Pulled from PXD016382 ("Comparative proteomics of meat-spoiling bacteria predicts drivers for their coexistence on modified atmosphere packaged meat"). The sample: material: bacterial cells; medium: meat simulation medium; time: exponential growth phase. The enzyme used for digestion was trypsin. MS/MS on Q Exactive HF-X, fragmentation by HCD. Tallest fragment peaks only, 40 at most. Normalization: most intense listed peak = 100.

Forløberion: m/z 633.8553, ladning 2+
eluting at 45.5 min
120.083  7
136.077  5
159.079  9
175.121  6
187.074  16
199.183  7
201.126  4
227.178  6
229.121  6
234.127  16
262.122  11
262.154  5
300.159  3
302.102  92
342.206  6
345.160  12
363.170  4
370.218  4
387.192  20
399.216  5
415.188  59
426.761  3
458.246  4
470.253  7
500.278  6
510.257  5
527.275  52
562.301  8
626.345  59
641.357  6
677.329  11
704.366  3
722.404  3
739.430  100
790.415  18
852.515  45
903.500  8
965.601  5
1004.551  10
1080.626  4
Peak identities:
a2+	159.079
y1+	175.121
b2+	187.074
int(LI-CO)	199.183
int(DL-CO)	201.126
int(LI)	227.178
int(DL)	229.121
y2+	262.154
int(ADL)	300.159
b3+	302.102
int(DLI)	342.206
y7++	370.218
a4+	387.192
y3+	399.216
b4+	415.188
y8++	426.761
y4+	470.253
b5-H2O+	510.257
y5+	527.275
y6+	626.345
b6+	641.357
y7+	739.430
y8+	852.515
y9+	965.601
y10+	1080.626
Putative peptide: DADLIIVGAHSR (confidence 0.99)
Elemental formula: C54H91N17O18
Calculated monoisotopic mass: 1265.6728 Da
Mass error: +18.3 ppm
Intensity explained: 81%
Backbone bonds with an ion: 10 of 11
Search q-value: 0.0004
Observed mass: 1265.696 Da
Cleavage: one end was not made by the enzyme
Order not fixed by the main ion series: D1-A2